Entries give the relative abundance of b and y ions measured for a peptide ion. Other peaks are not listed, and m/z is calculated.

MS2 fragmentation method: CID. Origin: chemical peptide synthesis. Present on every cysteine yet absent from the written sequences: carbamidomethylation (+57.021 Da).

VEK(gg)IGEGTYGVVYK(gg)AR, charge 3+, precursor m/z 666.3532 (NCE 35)
(651.357; 100) y4
(750.426; 78) y5
(488.294; 35) y3
(906.516; 25) y7
(707.360; 22) y12++
(584.340; 21) b4
(763.902; 21) y13++
(884.971; 21) y14++
(624.317; 18) b11++
(471.256; 17) b3
(375.716; 14) y5++
(849.494; 13) y6
(535.293; 12) y8++
(876.452; 12) b14++
(770.404; 11) b6
(246.156; 9) y2
(574.783; 8) b10++
(928.473; 8) b8
(1247.627; 8) b11
(326.182; 7) y4++
(453.761; 7) y7++
(755.383; 7) b13++
(1148.558; 7) b10
(614.328; 6) y10++
(641.362; 5) b5
(911.970; 5) b15++
(1091.537; 5) b9
(229.118; 4) b2
(827.426; 4) b7
(1069.579; 4) y8
(546.272; 3) b9++
(585.817; 3) y9++
(949.492; 3) y15++
(1346.695; 3) b12
(414.217; 2) b7++
(425.251; 2) y6++
(673.851; 2) b12++
(678.849; 2) y11++
(464.740; 1) b8++

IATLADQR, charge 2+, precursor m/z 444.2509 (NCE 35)
(703.373; 100) y6
(387.709; 98) y7++
(489.242; 71) y4
(303.178; 51) y2
(352.190; 42) y6++
(418.204; 39) y3
(602.326; 37) y5
(185.128; 36) b2
(286.176; 22) b3
(399.260; 20) b4
(175.119; 19) y1
(774.410; 18) y7
(585.324; 15) b6
(470.297; 12) b5
(713.383; 5) b7
(301.666; 3) y5++
(245.124; 1) y4++

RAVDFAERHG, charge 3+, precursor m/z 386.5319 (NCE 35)
(442.241; 100) b4
(358.677; 95) y6++
(498.242; 48) y4
(369.199; 31) y3
(589.309; 31) b5
(569.279; 24) y5
(285.143; 18) y5++
(473.249; 15) b8++
(541.778; 15) b9++
(327.214; 8) b3
(185.103; 6) y3++
(228.146; 6) b2
(213.098; 5) y2
(249.625; 5) y4++
(660.346; 5) b6
(501.244; 4) y9++
(330.677; 3) b6++
(395.198; 3) b7++
(465.725; 3) y8++
(789.389; 3) b7
(416.191; 2) y7++
(295.158; 1) b5++
(716.347; 1) y6

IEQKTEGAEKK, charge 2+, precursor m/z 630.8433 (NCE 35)
(762.399; 100) y7
(890.494; 75) y8
(574.301; 69) y10++
(600.335; 67) b5
(986.479; 56) b9
(509.780; 48) y9++
(532.309; 48) y5
(661.352; 46) y6
(1114.574; 46) b10
(275.208; 38) y2
(243.134; 25) b2
(1018.553; 25) y9
(857.436; 23) b8
(729.378; 21) b6
(371.193; 15) b3
(557.791; 15) b10++
(445.751; 12) y8++
(499.287; 8) b4
(404.250; 4) y3
(429.222; 4) b8++
(493.743; 4) b9++
(1147.595; 4) y10

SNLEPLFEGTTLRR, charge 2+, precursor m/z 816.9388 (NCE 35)
(595.338; 100) y10++
(703.421; 44) y6
(1458.759; 21) b13
(716.401; 16) y12++
(1189.573; 14) b11
(801.414; 12) b7
(773.423; 9) y13++
(930.457; 9) b8
(659.859; 8) y11++
(490.270; 7) y8++
(315.166; 6) b3
(444.304; 6) y3
(729.883; 4) b13++
(979.532; 4) y8
(331.220; 3) y2
(546.812; 3) y9++
(832.464; 3) y7
(1431.795; 3) y12
(416.735; 2) y7++
(541.262; 2) b5
(646.399; 2) y5
(654.346; 2) b6
(1302.658; 2) b12
(545.352; 1) y4
(987.478; 1) b9
(1318.711; 1) y11